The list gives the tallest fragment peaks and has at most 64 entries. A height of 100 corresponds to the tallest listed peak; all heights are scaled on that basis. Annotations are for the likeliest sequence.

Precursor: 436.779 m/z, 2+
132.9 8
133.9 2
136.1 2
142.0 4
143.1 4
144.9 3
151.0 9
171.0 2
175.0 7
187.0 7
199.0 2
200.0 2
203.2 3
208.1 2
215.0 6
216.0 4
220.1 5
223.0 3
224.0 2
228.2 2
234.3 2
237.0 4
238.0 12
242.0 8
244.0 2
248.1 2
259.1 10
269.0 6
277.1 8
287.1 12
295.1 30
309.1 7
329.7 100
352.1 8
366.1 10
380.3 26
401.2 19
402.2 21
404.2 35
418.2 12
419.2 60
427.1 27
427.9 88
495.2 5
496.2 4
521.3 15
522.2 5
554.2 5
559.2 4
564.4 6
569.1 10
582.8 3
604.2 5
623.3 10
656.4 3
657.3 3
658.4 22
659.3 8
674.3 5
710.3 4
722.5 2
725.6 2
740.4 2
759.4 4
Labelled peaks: 151.0 = y1 +K(+4), 208.1 = y2 +G, 309.1 = y3 +T, 521.3 = y5 +VL, 658.4 = y6 +H, 329.7 = y6^2+, 759.4 = y7 +T, 380.3 = y7^2+, 215.0 = b2 +LT, 352.1 = b3 +H, 564.4 = b5 +VL, 722.5 = b7 +TG, 187.0 = a2, 427.9 = parent-18^2+, 522.2 = y5 isotope, 659.3 = y6 isotope
Proposed sequence: LTHVLTGK(+4)
Chance of being right: 98%
Lower-ranked matches: n/a
Modified residues: a SILAC label on K8
Elemental formula: C39H65[2H]4N11O11
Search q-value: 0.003
Protein's organism: Homo sapiens

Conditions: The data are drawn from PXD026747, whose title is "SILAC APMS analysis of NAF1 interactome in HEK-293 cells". Derived from Homo sapiens. SILAC (light/medium/heavy) GFP-Trap IP, SDS-PAGE, ten gel slices, in-gel trypsin digestion, nanoLC on LTQ Orbitrap Elite, CID in ion trap. The sample: strain: Flp-In T-REx 293; material: cells; time: 3 h induction. Enzymatic digestion was performed using trypsin. Acquired on LTQ Orbitrap Elite. Fragment m/z values are accurate only to about 0.5.